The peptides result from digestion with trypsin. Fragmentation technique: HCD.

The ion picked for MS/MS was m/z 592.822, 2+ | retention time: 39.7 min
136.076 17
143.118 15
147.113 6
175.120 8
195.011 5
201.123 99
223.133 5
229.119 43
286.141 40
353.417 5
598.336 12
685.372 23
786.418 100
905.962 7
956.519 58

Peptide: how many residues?
10 amino acid residues.

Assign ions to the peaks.
175.120,y1
598.336,y4
685.372,y5
786.418,y6
956.519,y8
229.119,b2
286.141,b3
201.123,a2
136.076,immonium Y

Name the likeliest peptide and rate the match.
DLGITSYLFR
Confidence in the match: 99%
Alternative assignments: -